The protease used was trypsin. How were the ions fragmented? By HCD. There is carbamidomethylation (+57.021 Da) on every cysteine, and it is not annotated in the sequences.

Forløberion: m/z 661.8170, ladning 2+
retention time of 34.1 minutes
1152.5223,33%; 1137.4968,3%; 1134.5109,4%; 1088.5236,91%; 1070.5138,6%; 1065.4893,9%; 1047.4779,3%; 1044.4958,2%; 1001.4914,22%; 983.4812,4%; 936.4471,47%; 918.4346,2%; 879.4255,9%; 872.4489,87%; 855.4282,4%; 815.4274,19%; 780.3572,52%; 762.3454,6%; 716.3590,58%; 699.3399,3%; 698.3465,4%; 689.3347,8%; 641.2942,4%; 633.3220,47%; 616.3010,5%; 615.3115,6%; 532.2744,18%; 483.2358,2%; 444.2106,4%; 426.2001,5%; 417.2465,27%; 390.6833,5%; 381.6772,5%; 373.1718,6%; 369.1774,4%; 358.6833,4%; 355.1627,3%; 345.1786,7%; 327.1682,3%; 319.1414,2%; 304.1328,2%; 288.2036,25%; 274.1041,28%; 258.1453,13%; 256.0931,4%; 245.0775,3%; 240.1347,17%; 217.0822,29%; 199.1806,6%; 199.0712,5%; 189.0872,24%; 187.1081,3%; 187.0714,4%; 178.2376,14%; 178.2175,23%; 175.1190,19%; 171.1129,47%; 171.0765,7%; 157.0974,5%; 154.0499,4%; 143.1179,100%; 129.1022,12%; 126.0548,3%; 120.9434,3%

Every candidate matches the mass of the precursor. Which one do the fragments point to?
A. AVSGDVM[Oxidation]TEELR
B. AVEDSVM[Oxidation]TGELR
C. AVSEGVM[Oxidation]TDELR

Candidate C.

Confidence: secure
Assigned peaks: [(129.1022, "int. GV-CO"), (143.1179, "a2"), (157.0974, "int. GV"), (171.1129, "b2"), (175.1190, "y1"), (187.0714, "int. EG"), (187.1081, "int. VS"), (189.0872, "int. SE-CO"), (199.0712, "int. SE-H2O"), (217.0822, "int. SE"), (240.1347, "b3-H2O"), (245.0775, "int. DE"), (256.0931, "int. SEG-H2O"), (258.1453, "b3"), (274.1041, "int. SEG"), (288.2036, "y2"), (304.1328, "int. GVM[Oxidation]"), (358.6833, "y6-CH4SO^2"), (369.1774, "b4-H2O"), (373.1718, "int. VSEG"), (381.6772, "y6-H2O^2"), (390.6833, "y6^2"), (417.2465, "y3"), (426.2001, "b5-H2O"), (444.2106, "b5"), (532.2744, "y4"), (615.3115, "y5-H2O"), (616.3010, "y5-NH3"), (633.3220, "y5"), (716.3590, "y6-CH4SO"), (762.3454, "y6-H2O"), (780.3572, "y6"), (815.4274, "y7-CH4SO"), (872.4489, "y8-CH4SO"), (879.4255, "y7"), (918.4346, "y8-H2O"), (936.4471, "y8"), (1001.4914, "y9-CH4SO"), (1047.4779, "y9-H2O"), (1065.4893, "y9"), (1088.5236, "y10-CH4SO"), (1134.5109, "y10-H2O"), (1152.5223, "y10")]